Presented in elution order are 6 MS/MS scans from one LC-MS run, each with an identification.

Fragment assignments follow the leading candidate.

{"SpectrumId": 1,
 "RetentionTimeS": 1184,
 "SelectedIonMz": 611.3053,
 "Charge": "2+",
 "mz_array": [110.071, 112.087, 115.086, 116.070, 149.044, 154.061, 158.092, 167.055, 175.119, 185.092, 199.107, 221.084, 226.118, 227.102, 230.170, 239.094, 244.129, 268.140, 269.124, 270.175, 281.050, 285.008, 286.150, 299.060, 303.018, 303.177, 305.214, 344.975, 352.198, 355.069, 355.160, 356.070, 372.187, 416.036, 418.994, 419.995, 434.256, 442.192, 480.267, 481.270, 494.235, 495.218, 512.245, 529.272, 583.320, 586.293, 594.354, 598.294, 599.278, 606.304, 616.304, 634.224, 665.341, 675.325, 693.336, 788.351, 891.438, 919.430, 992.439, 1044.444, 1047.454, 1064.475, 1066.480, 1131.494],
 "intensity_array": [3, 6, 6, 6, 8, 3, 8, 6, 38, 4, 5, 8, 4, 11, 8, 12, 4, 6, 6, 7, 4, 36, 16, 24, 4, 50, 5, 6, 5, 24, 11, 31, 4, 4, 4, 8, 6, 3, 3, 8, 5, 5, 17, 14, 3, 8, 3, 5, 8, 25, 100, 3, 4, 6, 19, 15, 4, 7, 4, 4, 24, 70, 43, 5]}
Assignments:
175.119: y1
303.177: y2
529.272: y4
616.304: y5
788.351: y7
434.256: b1
606.304: b3
693.336: b4
919.430: b6
158.092: y1-NH3
286.150: y2-NH3
512.245: y4-NH3
598.294: y5-H2O
599.278: y5-NH3
675.325: b4-H2O
665.341: a4
891.438: a6
185.092: internal SP
199.107: internal PE-CO
227.102: internal PE
355.160: internal PEQ
442.192: internal SPEQ
112.087: imm. R-NH3
305.214: whole tag
Proposed sequence: (+304.21)-EGDSPEQR (high)
Modifications: a TMTpro tag on the N-terminus
Cleavages seen: 5 of 7
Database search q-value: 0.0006
Precursor neutral mass: 1220.596 Da

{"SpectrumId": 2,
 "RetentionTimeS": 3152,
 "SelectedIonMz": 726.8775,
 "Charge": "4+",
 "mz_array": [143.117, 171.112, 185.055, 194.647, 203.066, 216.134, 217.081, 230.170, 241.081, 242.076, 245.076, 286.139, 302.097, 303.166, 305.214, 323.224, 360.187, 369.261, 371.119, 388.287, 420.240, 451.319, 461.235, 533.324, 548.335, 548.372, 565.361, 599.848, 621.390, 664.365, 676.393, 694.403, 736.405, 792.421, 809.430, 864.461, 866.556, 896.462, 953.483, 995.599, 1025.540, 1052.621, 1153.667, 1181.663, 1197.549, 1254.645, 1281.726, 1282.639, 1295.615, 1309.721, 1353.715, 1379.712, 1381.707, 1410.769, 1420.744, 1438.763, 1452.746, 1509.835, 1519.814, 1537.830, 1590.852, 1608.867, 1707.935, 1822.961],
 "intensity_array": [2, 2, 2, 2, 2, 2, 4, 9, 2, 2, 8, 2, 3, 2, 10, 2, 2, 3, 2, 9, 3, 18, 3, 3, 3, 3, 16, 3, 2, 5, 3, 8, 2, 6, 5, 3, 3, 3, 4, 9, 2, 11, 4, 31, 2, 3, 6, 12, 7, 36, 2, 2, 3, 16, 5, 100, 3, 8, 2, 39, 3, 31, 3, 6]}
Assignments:
451.319: y1
565.361: y2
694.403: y3
809.430: y4
896.462: y5
953.483: y6
1197.549: y8
369.261: b1^2
866.556: b2
995.599: b3
1052.621: b4
1181.663: b5
1309.721: b6
1438.763: b7
1537.830: b8
1608.867: b9
1707.935: b10
1822.961: b11
548.335: y2-NH3
676.393: y3-H2O
1420.744: b7-H2O
1519.814: b8-H2O
1590.852: b9-H2O
1153.667: a5
1281.726: a6
1410.769: a7
1509.835: a8
1452.746: prec^2
143.117: internal VA-CO
171.112: internal VA
185.055: internal SD-H2O
203.066: internal SD
217.081: internal DE-CO
245.076: internal DE
286.139: internal AVD
302.097: internal DEG
305.214: whole tag
Proposed sequence: (+304.21)-K(+304.21)EEGEQEVAVDEGSDENK(+304.21) (high)
Modifications: a TMTpro tag on the N-terminus, a TMTpro tag on K1 and a TMTpro tag on K18
Cleavages seen: 17 of 17
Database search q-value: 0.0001
Precursor neutral mass: 2903.481 Da

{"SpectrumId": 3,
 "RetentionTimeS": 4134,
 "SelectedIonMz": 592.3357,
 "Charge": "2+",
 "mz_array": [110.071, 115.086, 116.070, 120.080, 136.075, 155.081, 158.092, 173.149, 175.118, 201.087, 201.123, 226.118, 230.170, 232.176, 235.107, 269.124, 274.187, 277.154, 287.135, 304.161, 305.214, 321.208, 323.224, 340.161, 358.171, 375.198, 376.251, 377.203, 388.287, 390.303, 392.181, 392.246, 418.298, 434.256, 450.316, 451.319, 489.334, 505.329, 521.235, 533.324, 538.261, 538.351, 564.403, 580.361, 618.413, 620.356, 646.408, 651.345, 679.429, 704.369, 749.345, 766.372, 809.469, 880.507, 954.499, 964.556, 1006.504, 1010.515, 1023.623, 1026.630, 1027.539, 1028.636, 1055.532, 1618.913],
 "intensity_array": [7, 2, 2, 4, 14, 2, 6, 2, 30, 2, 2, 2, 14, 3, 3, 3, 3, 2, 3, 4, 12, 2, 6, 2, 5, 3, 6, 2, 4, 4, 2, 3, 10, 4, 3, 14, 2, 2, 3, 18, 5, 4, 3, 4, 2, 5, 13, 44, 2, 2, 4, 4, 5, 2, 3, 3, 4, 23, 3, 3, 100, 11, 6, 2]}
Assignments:
175.118: y1
304.161: y2
375.198: y3
538.261: y4
651.345: y5
766.372: y6
418.298: b1
533.324: b2
646.408: b3
809.469: b4
880.507: b5
158.092: y1-NH3
287.135: y2-NH3
358.171: y3-NH3
521.235: y4-NH3
749.345: y6-NH3
390.303: a1
505.329: a2
618.413: a3
392.181: internal DIY
136.075: imm. Y
305.214: whole tag
Proposed sequence: (+304.21)-IDIYAER (high)
Modifications: a TMTpro tag on the N-terminus
Cleavages seen: 6 of 6
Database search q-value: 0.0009
Precursor neutral mass: 1182.657 Da

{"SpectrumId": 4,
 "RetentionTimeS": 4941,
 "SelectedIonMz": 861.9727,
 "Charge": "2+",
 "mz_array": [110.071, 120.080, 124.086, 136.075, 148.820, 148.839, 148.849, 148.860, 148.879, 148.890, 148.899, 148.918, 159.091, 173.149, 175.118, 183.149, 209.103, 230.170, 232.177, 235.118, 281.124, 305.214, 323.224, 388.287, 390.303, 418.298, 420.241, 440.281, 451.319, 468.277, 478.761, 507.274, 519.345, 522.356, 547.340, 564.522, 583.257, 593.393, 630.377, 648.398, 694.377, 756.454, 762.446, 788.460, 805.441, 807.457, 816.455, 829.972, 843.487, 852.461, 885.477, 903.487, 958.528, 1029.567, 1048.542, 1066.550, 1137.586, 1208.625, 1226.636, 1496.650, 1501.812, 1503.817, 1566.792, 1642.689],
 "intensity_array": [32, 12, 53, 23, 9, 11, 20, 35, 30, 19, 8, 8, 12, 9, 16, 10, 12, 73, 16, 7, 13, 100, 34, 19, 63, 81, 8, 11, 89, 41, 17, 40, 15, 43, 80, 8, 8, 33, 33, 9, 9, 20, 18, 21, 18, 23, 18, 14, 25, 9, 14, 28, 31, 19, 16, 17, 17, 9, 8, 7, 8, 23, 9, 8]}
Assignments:
451.319: y1
522.356: y2
593.393: y3
756.454: y4
843.487: y5
1029.567: y6
418.298: b1
547.340: b2
694.377: b3
630.377: b3-CH4SO
816.455: b4-CH4SO
903.487: b5-CH4SO
1066.550: b6-CH4SO
1137.586: b7-CH4SO
1208.625: b8-CH4SO
390.303: a1
519.345: a2
829.972: prec-CH4SO^2
136.075: imm. Y
159.091: imm. W
305.214: whole tag
Proposed sequence: (+304.21)-IEM(+15.99)WSYAAK(+304.21) (high)
Modifications: a TMTpro tag on the N-terminus, oxidation on M3 and a TMTpro tag on K9
Cleavages seen: 8 of 8
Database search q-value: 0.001
Precursor neutral mass: 1721.931 Da

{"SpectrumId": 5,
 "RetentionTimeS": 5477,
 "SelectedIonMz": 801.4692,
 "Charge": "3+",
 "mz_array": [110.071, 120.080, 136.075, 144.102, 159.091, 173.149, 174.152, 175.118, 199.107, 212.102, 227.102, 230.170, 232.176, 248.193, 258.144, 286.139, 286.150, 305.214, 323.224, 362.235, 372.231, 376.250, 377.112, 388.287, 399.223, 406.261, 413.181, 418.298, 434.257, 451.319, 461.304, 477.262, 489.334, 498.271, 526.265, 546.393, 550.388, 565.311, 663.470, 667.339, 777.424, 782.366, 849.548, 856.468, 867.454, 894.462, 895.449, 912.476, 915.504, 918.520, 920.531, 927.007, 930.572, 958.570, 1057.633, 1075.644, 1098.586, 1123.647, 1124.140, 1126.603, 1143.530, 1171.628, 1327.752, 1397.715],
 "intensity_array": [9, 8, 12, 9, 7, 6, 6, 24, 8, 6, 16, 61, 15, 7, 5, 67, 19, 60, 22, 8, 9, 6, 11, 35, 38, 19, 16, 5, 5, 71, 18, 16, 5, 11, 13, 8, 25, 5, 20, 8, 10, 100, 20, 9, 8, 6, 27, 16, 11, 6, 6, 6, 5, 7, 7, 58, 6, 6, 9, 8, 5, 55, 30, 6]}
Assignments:
451.319: y1
550.388: y2
663.470: y3
849.548: y4
1075.644: y6
406.261: b1
667.339: b3
782.366: b4
895.449: b5
1327.752: b6
777.424: b8^2
927.007: b10^2
1057.633: y6-H2O
867.454: a5
377.112: internal C(+57.02)TD
413.181: internal PEW
526.265: internal PEWL
159.091: imm. W
305.214: whole tag
Proposed sequence: (+304.21)-TC(+57.02)TDIK(+304.21)PEWLVK(+304.21) (high)
Modifications: a TMTpro tag on the N-terminus, carbamidomethylation on C2, a TMTpro tag on K6 and a TMTpro tag on K12
Cleavages seen: 9 of 11
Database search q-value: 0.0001
Precursor neutral mass: 2401.386 Da

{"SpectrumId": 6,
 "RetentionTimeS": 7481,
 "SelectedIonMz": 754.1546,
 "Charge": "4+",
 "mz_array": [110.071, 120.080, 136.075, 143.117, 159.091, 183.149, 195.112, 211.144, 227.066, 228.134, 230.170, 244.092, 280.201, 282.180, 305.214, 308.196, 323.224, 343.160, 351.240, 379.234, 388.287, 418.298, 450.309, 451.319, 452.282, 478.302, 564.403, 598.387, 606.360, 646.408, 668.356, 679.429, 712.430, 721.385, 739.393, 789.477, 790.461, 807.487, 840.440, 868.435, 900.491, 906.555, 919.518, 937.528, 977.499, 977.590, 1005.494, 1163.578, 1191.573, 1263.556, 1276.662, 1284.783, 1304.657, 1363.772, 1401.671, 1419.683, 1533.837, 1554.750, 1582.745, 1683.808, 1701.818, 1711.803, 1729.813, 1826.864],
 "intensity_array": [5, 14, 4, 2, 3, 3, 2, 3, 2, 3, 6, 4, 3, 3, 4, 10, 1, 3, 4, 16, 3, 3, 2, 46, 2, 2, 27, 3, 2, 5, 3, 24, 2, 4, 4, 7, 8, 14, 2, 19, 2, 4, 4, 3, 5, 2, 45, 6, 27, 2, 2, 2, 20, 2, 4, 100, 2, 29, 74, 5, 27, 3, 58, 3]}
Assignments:
451.319: y1
564.403: y2
679.429: y3
807.487: y4
906.555: y5
977.590: y6
1284.783: y9
452.282: b1
668.356: b3
739.393: b4
868.435: b5
1005.494: b6
1191.573: b7
1304.657: b8
1419.683: b9
1582.745: b10
1729.813: b11
1826.864: b12
789.477: y4-H2O
790.461: y4-NH3
721.385: b4-H2O
1401.671: b9-H2O
1711.803: b11-H2O
840.440: a5
977.499: a6
1163.578: a7
1276.662: a8
1554.750: a10
1701.818: a11
183.149: internal PL-CO
195.112: internal PP
211.144: internal PL
228.134: internal VQ
244.092: internal QD
282.180: internal PLA
308.196: internal PPL
343.160: internal VQD
379.234: internal PPLA
478.302: internal PPLAV
606.360: internal PPLAVQ
110.071: imm. H
120.080: imm. F
136.075: imm. Y
159.091: imm. W
305.214: whole tag
Proposed sequence: (+304.21)-FSEAEHWLDYFPPLAVQDLK(+304.21) (high)
Modifications: a TMTpro tag on the N-terminus and a TMTpro tag on K20
Cleavages seen: 17 of 19
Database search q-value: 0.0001
Precursor neutral mass: 3012.589 Da

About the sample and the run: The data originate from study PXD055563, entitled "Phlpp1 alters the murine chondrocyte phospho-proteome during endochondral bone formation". Organism: Mus musculus. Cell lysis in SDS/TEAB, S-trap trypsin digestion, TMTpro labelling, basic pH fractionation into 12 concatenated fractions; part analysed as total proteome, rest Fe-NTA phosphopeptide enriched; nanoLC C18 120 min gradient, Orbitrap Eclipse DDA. Experimental condition: material: chondrocytes; extract: total protein (unenriched); fraction: 12. Enzymatic digestion was performed using trypsin.